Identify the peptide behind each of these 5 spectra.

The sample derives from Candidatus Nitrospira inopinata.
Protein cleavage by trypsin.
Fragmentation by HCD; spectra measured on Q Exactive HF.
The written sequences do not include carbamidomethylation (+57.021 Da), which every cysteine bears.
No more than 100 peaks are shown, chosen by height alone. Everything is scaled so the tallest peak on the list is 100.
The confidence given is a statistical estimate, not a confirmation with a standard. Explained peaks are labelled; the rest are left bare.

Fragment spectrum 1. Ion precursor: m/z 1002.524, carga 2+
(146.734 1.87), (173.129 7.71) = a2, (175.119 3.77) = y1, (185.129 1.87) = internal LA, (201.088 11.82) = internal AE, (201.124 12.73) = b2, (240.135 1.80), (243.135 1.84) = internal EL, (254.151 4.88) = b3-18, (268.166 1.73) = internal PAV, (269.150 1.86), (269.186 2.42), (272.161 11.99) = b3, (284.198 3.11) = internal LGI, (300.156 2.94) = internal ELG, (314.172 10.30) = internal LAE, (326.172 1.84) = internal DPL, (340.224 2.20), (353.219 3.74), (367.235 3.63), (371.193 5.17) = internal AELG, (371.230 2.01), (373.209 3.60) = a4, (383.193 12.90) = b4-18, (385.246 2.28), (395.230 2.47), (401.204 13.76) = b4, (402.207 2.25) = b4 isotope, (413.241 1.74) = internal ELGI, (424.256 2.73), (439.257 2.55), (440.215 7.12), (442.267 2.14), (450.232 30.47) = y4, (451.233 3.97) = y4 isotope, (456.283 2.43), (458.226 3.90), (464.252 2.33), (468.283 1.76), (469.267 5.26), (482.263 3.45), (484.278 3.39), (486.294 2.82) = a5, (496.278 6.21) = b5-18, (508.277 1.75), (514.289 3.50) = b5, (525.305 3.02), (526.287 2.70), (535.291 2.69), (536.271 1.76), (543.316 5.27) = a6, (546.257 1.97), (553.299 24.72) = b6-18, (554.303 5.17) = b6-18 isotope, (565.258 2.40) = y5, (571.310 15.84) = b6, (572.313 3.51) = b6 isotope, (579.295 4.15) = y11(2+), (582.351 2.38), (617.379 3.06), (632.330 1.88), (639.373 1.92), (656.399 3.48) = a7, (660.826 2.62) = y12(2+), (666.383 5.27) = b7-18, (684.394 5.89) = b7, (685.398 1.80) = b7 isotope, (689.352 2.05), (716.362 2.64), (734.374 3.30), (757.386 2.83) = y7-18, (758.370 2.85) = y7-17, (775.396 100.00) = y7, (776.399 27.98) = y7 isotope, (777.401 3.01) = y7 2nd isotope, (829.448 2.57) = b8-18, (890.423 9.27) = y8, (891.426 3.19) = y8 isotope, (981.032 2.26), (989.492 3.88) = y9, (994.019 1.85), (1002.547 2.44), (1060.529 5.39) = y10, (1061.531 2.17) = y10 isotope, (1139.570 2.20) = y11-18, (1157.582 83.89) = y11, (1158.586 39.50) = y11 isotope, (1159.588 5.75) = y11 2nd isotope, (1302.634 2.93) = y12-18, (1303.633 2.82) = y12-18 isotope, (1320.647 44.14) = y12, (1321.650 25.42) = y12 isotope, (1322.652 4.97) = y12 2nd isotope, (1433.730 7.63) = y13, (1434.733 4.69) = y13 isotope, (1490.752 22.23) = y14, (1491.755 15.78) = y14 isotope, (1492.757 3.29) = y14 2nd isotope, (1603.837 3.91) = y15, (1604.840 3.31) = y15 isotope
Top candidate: SLAELGIYPAVDPLDSTSR, 99%
Bond coverage: 14 of 18; Species: Candidatus Nitrospira; Observed mass: 2003.033 Da

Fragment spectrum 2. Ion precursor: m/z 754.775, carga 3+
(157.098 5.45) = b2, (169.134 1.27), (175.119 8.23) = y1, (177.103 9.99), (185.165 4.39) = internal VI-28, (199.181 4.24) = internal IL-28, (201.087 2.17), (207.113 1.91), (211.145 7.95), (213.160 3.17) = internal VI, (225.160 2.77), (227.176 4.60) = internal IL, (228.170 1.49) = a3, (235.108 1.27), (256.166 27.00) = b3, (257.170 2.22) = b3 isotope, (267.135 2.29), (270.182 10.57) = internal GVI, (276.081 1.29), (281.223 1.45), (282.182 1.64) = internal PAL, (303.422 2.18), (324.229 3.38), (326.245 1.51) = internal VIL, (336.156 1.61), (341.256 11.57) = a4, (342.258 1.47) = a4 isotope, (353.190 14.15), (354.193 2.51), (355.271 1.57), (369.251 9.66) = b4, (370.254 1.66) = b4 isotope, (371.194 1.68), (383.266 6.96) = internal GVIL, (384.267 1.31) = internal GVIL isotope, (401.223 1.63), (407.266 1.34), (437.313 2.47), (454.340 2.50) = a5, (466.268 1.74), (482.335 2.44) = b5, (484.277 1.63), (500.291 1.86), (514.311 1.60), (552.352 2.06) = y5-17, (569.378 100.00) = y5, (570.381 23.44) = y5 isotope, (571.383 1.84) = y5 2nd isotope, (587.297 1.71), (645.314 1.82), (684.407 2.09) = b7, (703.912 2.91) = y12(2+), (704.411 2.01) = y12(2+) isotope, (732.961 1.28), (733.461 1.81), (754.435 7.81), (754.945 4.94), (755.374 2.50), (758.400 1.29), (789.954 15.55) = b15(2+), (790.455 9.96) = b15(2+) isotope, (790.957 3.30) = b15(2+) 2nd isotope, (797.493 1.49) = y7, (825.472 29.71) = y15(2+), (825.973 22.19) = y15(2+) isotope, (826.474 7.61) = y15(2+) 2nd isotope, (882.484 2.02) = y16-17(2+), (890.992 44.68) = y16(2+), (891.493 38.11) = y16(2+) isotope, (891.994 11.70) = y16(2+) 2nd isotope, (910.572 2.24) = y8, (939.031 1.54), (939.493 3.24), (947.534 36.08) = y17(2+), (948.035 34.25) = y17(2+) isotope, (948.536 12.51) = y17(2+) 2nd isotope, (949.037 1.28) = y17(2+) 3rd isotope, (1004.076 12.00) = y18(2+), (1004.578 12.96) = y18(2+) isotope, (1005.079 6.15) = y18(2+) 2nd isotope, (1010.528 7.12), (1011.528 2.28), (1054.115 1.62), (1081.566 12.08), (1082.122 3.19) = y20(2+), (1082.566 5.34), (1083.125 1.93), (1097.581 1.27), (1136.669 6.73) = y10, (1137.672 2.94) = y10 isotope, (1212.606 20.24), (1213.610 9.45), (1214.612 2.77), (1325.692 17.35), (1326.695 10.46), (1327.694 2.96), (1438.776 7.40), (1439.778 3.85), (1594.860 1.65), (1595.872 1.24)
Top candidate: VGVILMAATNRPEILDPALLR, 99%
Bond coverage: 14 of 20; Species: Candidatus Nitrospira; Observed mass: 2261.303 Da

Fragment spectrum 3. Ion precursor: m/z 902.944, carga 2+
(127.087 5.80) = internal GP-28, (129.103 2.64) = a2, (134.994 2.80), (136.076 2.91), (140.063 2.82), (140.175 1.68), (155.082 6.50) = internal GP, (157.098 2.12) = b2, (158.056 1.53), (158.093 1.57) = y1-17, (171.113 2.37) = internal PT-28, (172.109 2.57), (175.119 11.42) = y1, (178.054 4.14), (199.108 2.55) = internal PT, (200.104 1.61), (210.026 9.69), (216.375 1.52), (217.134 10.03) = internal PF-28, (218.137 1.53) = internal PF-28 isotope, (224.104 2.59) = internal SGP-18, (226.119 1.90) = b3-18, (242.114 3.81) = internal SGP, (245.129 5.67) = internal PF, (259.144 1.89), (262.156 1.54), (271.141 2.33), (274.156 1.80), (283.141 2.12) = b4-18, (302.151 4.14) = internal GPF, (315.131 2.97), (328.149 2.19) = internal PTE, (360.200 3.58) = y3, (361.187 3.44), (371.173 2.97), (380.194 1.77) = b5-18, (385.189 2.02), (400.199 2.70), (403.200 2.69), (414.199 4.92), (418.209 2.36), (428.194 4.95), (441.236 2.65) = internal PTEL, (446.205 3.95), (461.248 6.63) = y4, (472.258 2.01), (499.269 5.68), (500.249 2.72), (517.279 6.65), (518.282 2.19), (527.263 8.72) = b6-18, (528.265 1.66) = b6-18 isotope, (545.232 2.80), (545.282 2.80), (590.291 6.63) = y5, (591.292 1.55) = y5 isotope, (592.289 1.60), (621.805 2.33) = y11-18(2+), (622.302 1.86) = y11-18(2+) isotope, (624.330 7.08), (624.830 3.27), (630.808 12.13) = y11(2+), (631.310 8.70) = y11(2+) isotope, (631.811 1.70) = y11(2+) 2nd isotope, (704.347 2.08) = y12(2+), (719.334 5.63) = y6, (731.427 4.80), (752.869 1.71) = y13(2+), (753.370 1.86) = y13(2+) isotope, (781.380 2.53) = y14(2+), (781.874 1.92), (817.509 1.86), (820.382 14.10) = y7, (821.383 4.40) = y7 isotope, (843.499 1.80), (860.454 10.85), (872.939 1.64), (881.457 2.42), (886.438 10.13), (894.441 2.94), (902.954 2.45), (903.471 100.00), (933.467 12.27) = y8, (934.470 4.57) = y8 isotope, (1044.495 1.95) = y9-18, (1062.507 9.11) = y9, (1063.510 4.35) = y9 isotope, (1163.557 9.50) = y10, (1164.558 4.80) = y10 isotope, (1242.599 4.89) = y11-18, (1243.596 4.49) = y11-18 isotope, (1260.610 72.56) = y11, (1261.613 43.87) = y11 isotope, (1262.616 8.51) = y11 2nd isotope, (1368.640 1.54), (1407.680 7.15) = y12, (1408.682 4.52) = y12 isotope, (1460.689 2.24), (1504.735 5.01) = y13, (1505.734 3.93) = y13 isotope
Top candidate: VGSGPFPTELTEETGQR, 99%
Bond coverage: 14 of 16; Species: Candidatus Nitrospira; Observed mass: 1803.873 Da

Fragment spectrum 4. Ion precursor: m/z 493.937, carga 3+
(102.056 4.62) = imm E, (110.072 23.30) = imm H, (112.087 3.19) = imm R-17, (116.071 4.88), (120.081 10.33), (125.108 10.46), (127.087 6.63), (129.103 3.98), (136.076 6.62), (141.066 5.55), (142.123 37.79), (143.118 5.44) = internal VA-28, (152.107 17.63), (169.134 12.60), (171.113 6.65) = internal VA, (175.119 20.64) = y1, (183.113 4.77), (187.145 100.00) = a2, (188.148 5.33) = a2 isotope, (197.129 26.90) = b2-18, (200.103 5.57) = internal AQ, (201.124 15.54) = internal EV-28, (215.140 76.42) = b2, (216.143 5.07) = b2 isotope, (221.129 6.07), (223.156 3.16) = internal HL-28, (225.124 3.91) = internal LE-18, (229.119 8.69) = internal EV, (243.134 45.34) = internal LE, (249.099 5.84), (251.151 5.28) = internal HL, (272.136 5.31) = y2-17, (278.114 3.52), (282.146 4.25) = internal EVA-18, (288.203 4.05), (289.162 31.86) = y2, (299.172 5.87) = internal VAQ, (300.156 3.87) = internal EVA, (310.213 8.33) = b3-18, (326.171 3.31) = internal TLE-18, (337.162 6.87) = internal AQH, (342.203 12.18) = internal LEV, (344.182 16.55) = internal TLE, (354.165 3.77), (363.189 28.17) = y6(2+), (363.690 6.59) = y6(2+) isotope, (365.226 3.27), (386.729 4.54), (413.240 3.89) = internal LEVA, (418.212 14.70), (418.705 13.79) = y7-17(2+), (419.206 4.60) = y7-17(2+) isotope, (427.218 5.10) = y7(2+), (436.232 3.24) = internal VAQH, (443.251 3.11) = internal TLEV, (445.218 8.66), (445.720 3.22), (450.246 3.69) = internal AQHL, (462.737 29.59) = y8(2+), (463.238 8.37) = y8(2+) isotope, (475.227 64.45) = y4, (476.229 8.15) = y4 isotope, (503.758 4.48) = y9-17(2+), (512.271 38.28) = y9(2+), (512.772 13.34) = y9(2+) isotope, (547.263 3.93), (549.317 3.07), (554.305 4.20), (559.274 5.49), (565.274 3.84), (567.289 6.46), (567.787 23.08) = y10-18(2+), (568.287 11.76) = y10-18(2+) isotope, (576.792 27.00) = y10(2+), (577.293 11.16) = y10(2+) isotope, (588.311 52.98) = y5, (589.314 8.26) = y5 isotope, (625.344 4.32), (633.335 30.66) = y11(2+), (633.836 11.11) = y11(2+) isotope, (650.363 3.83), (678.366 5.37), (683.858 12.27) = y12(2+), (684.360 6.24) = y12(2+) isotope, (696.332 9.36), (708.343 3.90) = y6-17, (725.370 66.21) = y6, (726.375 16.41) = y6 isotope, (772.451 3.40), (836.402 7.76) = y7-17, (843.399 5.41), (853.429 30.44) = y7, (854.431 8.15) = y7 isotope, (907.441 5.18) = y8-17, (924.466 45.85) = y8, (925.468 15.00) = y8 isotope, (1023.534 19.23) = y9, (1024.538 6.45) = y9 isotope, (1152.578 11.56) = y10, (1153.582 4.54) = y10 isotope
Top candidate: LTLEVAQHLGENR, 99%
Bond coverage: 11 of 12; Species: Candidatus Nitrospira; Observed mass: 1478.789 Da

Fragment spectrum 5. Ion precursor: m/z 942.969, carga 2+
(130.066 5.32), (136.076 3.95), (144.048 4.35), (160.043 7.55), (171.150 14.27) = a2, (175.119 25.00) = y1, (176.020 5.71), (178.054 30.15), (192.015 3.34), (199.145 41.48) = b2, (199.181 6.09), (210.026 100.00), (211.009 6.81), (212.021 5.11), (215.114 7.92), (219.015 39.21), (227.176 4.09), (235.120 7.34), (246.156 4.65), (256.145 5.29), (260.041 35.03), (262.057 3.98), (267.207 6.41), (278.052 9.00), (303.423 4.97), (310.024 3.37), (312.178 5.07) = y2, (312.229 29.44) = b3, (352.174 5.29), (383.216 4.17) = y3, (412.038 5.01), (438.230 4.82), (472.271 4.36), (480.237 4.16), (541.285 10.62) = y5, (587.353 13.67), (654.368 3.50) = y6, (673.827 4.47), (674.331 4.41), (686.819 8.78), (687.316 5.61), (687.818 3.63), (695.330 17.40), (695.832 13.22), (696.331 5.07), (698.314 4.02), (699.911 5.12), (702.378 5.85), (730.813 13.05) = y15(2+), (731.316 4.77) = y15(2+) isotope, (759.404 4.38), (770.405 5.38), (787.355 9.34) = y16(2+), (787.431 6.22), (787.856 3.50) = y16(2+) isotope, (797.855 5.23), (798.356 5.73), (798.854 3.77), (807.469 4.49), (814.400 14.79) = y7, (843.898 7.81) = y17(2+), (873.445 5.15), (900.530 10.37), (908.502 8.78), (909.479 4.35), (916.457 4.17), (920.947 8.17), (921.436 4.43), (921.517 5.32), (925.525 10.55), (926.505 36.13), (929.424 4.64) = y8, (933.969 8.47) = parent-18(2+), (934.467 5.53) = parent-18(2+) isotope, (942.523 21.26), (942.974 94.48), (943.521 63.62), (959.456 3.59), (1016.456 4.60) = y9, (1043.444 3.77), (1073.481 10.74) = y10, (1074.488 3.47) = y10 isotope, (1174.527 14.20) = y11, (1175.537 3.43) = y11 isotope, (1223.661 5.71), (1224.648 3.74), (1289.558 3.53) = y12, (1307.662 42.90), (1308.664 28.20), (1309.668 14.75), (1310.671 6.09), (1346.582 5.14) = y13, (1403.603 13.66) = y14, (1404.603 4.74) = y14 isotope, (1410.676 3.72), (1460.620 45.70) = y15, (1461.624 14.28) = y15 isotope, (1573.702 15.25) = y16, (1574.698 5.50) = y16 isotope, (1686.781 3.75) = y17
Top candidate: VVIIGGGDTGSDCLGTAHR, 99%
Bond coverage: 16 of 18; Species: Candidatus Nitrospira; Observed mass: 1883.923 Da